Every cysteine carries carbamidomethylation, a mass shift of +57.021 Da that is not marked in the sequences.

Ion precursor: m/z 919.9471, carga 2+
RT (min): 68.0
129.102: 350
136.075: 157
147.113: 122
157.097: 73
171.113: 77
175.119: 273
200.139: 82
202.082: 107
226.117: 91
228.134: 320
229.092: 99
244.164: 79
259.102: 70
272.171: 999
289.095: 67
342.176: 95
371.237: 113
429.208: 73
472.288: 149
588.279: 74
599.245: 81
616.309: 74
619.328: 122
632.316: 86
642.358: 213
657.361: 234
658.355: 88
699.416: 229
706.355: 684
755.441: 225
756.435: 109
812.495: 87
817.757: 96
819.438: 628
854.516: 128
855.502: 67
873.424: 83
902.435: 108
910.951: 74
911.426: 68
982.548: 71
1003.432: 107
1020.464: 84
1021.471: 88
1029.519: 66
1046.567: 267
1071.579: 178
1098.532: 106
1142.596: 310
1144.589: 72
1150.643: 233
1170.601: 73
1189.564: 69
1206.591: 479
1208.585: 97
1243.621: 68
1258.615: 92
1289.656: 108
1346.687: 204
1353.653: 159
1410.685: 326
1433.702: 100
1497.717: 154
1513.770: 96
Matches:
  LNNSGFCQVISM(+15.99)TVPR - firm, 99%
Bond coverage: 13 of 15
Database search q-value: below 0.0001
Neutral mass: 1837.880 Da
Order taken from the database: L1-N2, Q8-V9
Peak assignments:
  175.119 y1
  200.139 a2
  202.082 int(NS)
  228.134 b2
  229.092 int(NN)
  259.102 int(NSG)
  272.171 y2
  289.095 int(CQ)
  342.176 b3
  371.237 y3
  429.208 b4
  472.288 y4
  619.328 y5
  642.358 y6-CH4SO
  706.355 y6
  755.441 y7-CH4SO
  819.438 y7
  910.951 precursor-H2O++
  911.426 precursor-NH3++
  1003.432 b9-NH3
  1020.464 b9
  1021.471 b9 isotope
  1046.567 y9
  1142.596 y10-CH4SO
  1189.564 y10-NH3
  1206.591 y10
  1346.687 y12-CH4SO
  1353.653 y11
  1410.685 y12
  1497.717 y13

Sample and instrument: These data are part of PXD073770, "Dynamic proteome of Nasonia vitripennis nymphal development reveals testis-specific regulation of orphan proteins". This one is from Nasonia vitripennis. Tissues crushed in liquid nitrogen, lysed in PBS with 0.1% SDS and protease inhibitors; 15 µg short-run SDS-PAGE, single band in-gel reduced, alkylated, trypsin-digested; label-free nanoLC-MS/MS on Q Exactive HF. Protein cleavage by trypsin. MS used: Q Exactive HF.